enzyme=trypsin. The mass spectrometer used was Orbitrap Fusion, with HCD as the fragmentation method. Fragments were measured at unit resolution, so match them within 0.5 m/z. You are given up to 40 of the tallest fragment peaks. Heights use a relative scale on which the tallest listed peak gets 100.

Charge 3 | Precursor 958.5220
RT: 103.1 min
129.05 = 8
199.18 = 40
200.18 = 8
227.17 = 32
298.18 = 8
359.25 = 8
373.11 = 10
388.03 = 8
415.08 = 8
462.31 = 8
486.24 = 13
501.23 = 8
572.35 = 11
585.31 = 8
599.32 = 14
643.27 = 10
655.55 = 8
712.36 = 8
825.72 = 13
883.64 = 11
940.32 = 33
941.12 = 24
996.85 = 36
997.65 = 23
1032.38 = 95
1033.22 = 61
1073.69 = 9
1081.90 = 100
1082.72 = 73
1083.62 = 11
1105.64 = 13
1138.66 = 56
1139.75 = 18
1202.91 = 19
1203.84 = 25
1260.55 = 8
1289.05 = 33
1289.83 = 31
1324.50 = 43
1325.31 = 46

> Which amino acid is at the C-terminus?
Lysine, symbol K.

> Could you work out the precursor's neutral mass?
Result 2872.544 Da; calc: (m/z − 1.00728) × 3.

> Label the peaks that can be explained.
129.05  y1-H2O
199.18  a2
227.17  b2
298.18  b3
359.25  y3
462.31  y4
599.32  b6
712.36  b7
825.72  y15^2 or b17-H2O^2
940.32  y17^2
996.85  y18^2
1032.38  y19^2
1081.90  y20^2
1105.64  b21-H2O^2
1202.91  y22^2
1260.55  y23^2
1289.05  y24^2
1324.50  y25^2

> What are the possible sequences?
LLAGDEIVAINDVSLSGFRQEAICLVK
Assignment confidence: confident, 99%

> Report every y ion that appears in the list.
y3, y4, y17, y18, y19, y20, y22, y23, y24 and y25.